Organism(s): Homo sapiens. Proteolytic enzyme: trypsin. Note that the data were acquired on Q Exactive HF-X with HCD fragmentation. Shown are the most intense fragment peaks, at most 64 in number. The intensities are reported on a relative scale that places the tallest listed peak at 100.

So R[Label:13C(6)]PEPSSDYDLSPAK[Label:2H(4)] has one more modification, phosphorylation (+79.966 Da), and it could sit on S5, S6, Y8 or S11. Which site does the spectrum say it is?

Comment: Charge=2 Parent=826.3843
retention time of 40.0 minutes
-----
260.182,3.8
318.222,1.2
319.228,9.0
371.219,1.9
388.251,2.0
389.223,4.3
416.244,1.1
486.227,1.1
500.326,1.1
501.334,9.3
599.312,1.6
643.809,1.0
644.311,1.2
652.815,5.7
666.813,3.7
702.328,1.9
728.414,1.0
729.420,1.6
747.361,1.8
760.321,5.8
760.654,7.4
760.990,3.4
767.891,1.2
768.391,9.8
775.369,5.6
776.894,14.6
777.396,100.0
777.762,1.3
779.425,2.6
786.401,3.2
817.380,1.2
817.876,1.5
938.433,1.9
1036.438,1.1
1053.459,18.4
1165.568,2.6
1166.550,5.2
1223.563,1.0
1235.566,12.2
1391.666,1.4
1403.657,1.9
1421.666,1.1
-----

The modification lies on S11, hence R[Label:13C(6)]PEPSSDYDLS[Phospho]PAK[Label:2H(4)]. Looking at b8 at 938.433, b9 at 1053.459 and b10 at 1166.550, the match is with S11, not with Y8. A fit to b7 at 775.369, b9 at 1053.459 and b10 at 1166.550 is obtained with S11 and not with S6. When tested against b7 at 775.369, b9 at 1053.459 and b10 at 1166.550, the placement at S11 holds and the placement at S5 does not.

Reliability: almost certain
Explained peaks:
260.182	b2
319.228	y3
388.251	y4-H3PO4
389.223	b3
486.227	y4
501.334	y5-H3PO4
599.312	y5
666.813	b12-H3PO4(2+)
702.328	b13-H3PO4(2+)
775.369	b7
777.396	precursor-H3PO4(2+)
779.425	y7-H3PO4
817.380	precursor-H2O(2+)
817.876	precursor-NH3(2+)
938.433	b8
1036.438	b9-NH3
1053.459	b9
1165.568	y11-H3PO4
1166.550	b10
1235.566	b11-H3PO4
1391.666	y13-H3PO4
1403.657	b13-H3PO4